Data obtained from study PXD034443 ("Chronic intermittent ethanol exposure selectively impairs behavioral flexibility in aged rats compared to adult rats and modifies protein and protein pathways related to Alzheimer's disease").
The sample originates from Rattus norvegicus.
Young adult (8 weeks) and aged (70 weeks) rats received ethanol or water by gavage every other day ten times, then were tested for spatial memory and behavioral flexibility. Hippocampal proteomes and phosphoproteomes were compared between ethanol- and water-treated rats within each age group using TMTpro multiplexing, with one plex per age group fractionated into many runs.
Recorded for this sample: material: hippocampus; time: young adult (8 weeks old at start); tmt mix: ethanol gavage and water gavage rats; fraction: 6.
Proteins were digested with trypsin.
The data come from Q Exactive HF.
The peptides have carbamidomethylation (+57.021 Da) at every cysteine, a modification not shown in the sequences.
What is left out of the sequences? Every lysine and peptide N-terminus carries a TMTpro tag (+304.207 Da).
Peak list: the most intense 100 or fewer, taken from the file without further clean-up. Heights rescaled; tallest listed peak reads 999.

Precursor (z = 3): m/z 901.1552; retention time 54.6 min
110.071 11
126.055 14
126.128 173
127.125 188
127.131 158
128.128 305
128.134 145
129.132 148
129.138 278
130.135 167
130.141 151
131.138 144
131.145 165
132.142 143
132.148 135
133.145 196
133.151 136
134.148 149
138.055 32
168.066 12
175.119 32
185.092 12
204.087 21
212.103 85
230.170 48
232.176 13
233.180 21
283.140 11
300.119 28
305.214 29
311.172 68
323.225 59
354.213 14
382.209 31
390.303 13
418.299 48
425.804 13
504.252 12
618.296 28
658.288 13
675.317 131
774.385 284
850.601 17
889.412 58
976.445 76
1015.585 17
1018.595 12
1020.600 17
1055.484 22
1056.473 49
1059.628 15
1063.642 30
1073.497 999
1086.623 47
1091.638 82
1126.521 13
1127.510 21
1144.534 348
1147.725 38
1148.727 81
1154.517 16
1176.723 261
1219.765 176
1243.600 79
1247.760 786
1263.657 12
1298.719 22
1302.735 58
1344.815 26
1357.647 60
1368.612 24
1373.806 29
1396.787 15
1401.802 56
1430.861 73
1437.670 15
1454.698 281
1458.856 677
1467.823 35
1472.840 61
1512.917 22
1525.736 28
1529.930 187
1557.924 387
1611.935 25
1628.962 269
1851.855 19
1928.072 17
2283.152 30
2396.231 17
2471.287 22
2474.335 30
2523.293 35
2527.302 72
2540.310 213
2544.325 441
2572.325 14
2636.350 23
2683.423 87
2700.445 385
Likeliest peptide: IKT[Dehydrated]DGAAPNVAPSDVGGGGGTNR - 50%; or IKTD[Dehydrated]GAAPNVAPSDVGGGGGTNR - 35%
Localization is not certain.
From protein: Contactin-1 (Cntn1, Q63198)
Residues: 701-723
Organism: Rattus norvegicus
Precursor neutral mass: 2700.444 Da
Ions assigned (first sequence): 175.119 is y1; 504.252 is y5; 618.296 is y7; 675.317 is y8; 774.385 is y9; 889.412 is y10; 976.445 is y11; 1073.497 is y12; 1144.534 is y13; 1243.600 is y14; 1357.647 is y15; 1454.698 is y16; 1525.736 is y17; 1851.855 is y21; 418.299 is b1; 850.601 is b2; 425.804 is b2 2+; 1176.723 is b6; 1247.760 is b7; 1344.815 is b8; 1458.856 is b9; 1557.924 is b10; 1628.962 is b11; 1928.072 is b14; 658.288 is y8-NH3; 1055.484 is y12-H2O; 1056.473 is y12-NH3; 1126.521 is y13-H2O; 1127.510 is y13-NH3; 1437.670 is y16-NH3; 1611.935 is b11-NH3; 390.303 is a1; 1148.727 is a6; 1219.765 is a7; 1430.861 is a9; 1529.930 is a10; 185.092 is internal PS; 212.103 is internal PN; 283.140 is internal APN; 300.119 is internal PSD; 311.172 is internal PNV; 382.209 is internal APNV; 305.214 is cleaved tag; 126.128 is reporter ion; 127.125 is reporter ion; 127.131 is reporter ion; 128.128 is reporter ion; 128.134 is reporter ion; 129.132 is reporter ion; 129.138 is reporter ion; 130.135 is reporter ion; 130.141 is reporter ion; 131.138 is reporter ion; 131.145 is reporter ion; 132.142 is reporter ion; 132.148 is reporter ion; 133.145 is reporter ion; 133.151 is reporter ion; 134.148 is reporter ion